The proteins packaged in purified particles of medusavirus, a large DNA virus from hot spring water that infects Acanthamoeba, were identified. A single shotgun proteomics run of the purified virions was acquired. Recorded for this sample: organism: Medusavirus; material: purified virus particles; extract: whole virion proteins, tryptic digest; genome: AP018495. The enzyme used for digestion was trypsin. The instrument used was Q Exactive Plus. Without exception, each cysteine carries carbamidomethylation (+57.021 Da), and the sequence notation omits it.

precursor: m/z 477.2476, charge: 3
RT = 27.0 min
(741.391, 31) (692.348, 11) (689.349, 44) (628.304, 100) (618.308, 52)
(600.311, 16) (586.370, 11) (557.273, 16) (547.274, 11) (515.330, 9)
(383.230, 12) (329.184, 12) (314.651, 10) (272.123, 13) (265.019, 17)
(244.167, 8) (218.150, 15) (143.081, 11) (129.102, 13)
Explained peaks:
y2 +AK: 218.150
y5 +EAE: 547.274
y6 +A: 618.308
y7 +A: 689.349
b5: 557.273
b6 +A: 628.304
b6(2+): 314.651
b7 +L: 741.391
y1-18: 129.102
y3-18: 329.184
a6: 600.311
internal-AA: 143.081
internal-EAA: 272.123
Suggested sequence: AREEAALAAEAEAK
How sure: very likely
Alternative assignments: none in contention
Precursor mass error: +0.1 ppm
Matched intensity: 83%
Cleavages seen: 6 of 13
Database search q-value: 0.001
Order not shown by the fragments: A1-A5, E10-E12, A13-K14